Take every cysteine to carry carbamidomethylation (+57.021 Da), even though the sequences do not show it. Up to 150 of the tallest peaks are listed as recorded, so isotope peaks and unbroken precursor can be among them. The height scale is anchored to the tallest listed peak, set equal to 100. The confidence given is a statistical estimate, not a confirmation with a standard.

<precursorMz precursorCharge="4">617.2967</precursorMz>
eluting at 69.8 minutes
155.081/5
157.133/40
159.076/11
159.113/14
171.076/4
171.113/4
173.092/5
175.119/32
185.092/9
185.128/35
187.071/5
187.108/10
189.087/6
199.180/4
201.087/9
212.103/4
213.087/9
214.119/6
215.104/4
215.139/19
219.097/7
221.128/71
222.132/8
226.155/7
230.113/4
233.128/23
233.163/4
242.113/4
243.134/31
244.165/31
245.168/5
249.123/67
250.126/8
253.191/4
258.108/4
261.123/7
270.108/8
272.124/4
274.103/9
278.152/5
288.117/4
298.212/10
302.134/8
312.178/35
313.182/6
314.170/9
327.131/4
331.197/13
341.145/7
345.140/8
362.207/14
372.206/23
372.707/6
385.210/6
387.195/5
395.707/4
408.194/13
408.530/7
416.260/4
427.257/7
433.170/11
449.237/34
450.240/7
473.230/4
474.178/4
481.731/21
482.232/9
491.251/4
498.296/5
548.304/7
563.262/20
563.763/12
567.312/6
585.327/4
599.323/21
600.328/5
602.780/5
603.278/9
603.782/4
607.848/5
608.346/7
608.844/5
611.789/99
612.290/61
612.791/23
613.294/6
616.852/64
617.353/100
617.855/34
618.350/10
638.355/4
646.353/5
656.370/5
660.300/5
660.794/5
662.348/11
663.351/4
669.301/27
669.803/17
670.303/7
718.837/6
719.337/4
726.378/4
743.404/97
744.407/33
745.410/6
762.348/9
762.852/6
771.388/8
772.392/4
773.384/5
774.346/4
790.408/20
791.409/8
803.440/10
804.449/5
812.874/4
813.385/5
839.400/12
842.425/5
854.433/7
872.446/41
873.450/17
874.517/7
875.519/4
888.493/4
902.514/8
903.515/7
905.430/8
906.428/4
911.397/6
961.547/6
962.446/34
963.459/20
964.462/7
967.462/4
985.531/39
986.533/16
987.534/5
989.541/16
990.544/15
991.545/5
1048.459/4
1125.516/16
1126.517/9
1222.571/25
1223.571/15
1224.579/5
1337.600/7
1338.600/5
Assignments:
155.081	AT-H2O internal
157.133	a2
159.076	AS internal
159.113	SV-CO internal
171.076	TS-H2O internal
173.092	AT internal
175.119	y1
185.092	DP-CO internal
185.128	b2
187.071	AD internal
187.108	SV internal
189.087	TS internal
201.087	EA internal
212.103	ASA-H2O internal
213.087	DP internal
214.119	NV internal
215.104	VD internal
215.139	IE-CO internal
230.113	ASA internal
233.128	PY-CO internal
243.134	IE internal
258.108	ADA internal
261.123	PY internal
270.108	EAS-H2O internal
274.103	SAD internal
288.117	EAS internal
298.212	b3
302.134	SVD internal
312.178	y2
313.182	y2+i
314.170	IEA internal
345.140	ASAD internal
387.195	y6-NH3²⁺
395.707	y6²⁺
408.194	y10³⁺
408.530	y10³⁺+i
427.257	b4
433.170	DPYG internal
449.237	y3
450.240	y3+i
481.731	y8²⁺
482.232	y8²⁺+i
498.296	b5
548.304	y4
563.262	y9²⁺
563.763	y9²⁺+i
567.312	b6-H2O
585.327	b6
602.780	y10-H2O²⁺
603.278	y10-NH3²⁺
603.782	y10-NH3²⁺+i
611.789	y10²⁺
612.290	y10²⁺+i
612.791	y10²⁺+2i
613.294	y10²⁺+3i
638.355	b7-H2O
660.300	y11-H2O²⁺
660.794	y11-NH3²⁺
662.348	y5
663.351	y5+i
669.301	y11²⁺
669.803	y11²⁺+i
670.303	y11²⁺+2i
718.837	y12²⁺
719.337	y12²⁺+i
762.348	y13²⁺
762.852	y13²⁺+i
771.388	b8
772.392	b8+i
773.384	y6-NH3
790.408	y6
791.409	y6+i
812.874	y14²⁺
842.425	b9
905.430	y7
906.428	y7+i
962.446	y8
1125.516	y9
1126.517	y9+i
1222.571	y10
1223.571	y10+i
1224.579	y10+2i
1337.600	y11
1338.600	y11+i
First choice: ALIEASADATSVDPYGDQNVHHR
Confidence: 0.99
PTMs: none | Molecular formula: C104H160N32O38 | Calculated mass: 2465.1571 Da | Error: +0.2 ppm | Bonds covered: 20 of 22 | Protein: Alanine--tRNA ligase (alaS, Q5LRU1) | Measured neutral mass: 2465.158 Da
Probable co-eluting peptide: TFIEPTEQIR, 2+, precursor 617.33. Ions: b2 249.123, b3 362.207, y3 416.260, b4 491.251, y5 646.353, y6 743.404, y7 872.446, y8 985.531

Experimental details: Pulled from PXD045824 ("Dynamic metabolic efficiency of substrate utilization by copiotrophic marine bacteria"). Species listed for the study: Alteromonas macleodii and Ruegeria pomeroyi DSS-3. The proteins were cleaved with trypsin. The mass spectrometer was Orbitrap Fusion.